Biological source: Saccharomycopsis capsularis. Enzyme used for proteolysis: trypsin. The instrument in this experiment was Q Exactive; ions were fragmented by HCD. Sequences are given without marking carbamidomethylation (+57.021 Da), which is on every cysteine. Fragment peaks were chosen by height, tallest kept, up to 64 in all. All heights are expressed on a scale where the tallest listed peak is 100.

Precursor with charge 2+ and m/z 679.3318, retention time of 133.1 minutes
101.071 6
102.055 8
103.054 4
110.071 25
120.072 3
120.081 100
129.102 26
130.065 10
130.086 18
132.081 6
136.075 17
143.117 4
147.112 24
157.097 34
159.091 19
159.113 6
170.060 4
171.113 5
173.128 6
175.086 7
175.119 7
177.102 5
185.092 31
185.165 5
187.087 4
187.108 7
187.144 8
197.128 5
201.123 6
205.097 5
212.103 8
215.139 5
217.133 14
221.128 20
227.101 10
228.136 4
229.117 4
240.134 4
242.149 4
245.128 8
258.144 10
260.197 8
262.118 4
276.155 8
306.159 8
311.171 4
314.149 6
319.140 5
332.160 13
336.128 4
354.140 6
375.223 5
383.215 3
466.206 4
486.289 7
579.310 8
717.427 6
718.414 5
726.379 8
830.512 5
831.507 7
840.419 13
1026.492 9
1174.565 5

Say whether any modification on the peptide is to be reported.
No modification to report.

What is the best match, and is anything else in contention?
SPFWNFGFVEK (prob. 99%)

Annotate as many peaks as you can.
102.055 Imm-E, 120.081 Imm-F, 129.102 y1-H2O, 130.086 y1-NH3, 147.112 y1, 157.097 a2, 159.091 Imm-W, 177.102 internal FG-CO, 185.092 b2, 201.123 internal VE-CO, 205.097 internal FG, 217.133 internal PF-CO, 229.117 internal VE, 245.128 internal PF, 258.144 y2-H2O, 262.118 internal NF, 276.155 y2, 314.149 b3-H2O, 319.140 internal NFG, 332.160 b3, 375.223 y3, 466.206 internal NFGF, 579.310 y5, 726.379 y6, 840.419 y7, 1026.492 y8

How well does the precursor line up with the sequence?
Referenced to the computed m/z of 679.3324, the error is -0.9 ppm.

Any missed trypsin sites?
No, none.